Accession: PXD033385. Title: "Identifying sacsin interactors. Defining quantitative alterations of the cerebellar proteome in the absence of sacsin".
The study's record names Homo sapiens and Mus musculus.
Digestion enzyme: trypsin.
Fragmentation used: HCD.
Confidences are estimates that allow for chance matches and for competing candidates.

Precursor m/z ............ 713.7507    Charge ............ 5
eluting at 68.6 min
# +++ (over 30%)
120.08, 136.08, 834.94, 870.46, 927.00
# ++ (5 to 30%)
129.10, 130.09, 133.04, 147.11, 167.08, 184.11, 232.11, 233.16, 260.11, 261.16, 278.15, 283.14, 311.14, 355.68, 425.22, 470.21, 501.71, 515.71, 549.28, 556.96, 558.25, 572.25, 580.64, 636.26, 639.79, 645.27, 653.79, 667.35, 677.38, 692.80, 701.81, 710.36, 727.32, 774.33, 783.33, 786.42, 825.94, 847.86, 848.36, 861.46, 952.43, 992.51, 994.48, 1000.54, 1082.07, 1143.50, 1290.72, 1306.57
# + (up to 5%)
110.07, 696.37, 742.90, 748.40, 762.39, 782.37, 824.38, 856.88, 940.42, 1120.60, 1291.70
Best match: QMPDNRVQC(cam)C(cam)LYFIAPSGHGLKPLDIEFMK
Estimated confidence: confident
Mods: carbamidomethylation on C9 and carbamidomethylation on C10 | Monoisotopic mass: 3563.7186 Da | Bonds covered: 17 of 29 | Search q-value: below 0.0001 | Precursor neutral mass: 3563.717 Da
Peaks accounted for: {"147.11": "y1", "278.15": "y2", "425.22": "y3", "667.35": "y5", "782.37": "y6", "992.51": "y8", "1120.60": "y9", "1290.72": "y11", "742.90": "y13²⁺", "786.42": "y14²⁺", "834.94": "y15²⁺", "556.96": "y15³⁺", "870.46": "y16²⁺", "580.64": "y16³⁺", "927.00": "y17²⁺", "1000.54": "y18²⁺", "1082.07": "y19²⁺", "260.11": "b2", "645.27": "b10²⁺", "701.81": "b11²⁺", "783.33": "b12²⁺", "856.88": "b13²⁺", "129.10": "y1-H2O", "130.09": "y1-NH3", "825.94": "y15-H2O²⁺", "861.46": "y16-H2O²⁺", "824.38": "b7-NH3", "952.43": "b8-NH3", "636.26": "b10-H2O²⁺", "692.80": "b11-H2O²⁺", "774.33": "b12-H2O²⁺", "847.86": "b13-H2O²⁺", "848.36": "b13-NH3²⁺", "940.42": "b15-NH3²⁺", "232.11": "a2", "233.16": "int. FI-CO", "261.16": "int. FI", "283.14": "int. YF-CO", "311.14": "int. YF", "549.28": "int. PSGHGL", "710.36": "int. PDNRVQ", "110.07": "imm. H", "120.08": "imm. F", "133.04": "imm. C(cam)", "136.08": "imm. Y"}